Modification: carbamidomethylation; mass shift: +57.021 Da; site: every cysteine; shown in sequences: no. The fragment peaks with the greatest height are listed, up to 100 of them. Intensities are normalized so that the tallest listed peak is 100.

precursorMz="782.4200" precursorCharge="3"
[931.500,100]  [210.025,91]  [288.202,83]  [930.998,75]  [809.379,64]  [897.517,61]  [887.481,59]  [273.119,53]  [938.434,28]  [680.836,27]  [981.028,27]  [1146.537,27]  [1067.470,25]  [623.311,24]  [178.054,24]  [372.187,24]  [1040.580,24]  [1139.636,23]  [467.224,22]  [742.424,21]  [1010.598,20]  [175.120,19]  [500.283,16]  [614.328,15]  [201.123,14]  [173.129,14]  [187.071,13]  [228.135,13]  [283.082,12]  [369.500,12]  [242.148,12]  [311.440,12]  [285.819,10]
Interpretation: ISGQVSPAFYGVVQAVKNPDLR - good
Mods: none; Chemical formula: C106H169N29O31; Calculated mass: 2344.2539 Da; Precursor error: -6.7 ppm; Backbone bonds with an ion: 10 of 21; Protein: Glutathione S-transferase omega (C02D5.4, D7SFI3); Location: 124-145; Neutral mass: 2344.238 Da; Order not shown by the fragments: I1-S2, G3-V5, P7-V12, Q14-V16, P19-D20
Peak annotations: y1 +R at 175.120, y2 +L at 288.202, y4 +PD at 500.283, y5 +N at 614.328, y6 +K at 742.424, y9 +QAV at 1040.580, y10 +V at 1139.636, y16 2+ at 887.481, y17 2+ +S at 930.998, b2 +IS at 201.123, a2 at 173.129, internal SGQ at 273.119, internal SGQV at 372.187, internal FYGV at 467.224, y17 2+ M+1 at 931.500

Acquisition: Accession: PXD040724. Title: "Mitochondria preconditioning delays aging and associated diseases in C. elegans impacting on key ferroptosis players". The sample was taken from Caenorhabditis elegans. About 4000 worms per sample lysed with a TissueLyser II, in-solution tryptic digestion, micro-SPE clean-up, LC-MS/MS on a Q Exactive. The sample: material: whole worms; extract: tryptic digest of worm lysate. Proteins were cut into peptides with trypsin. Source instrument: Q Exactive.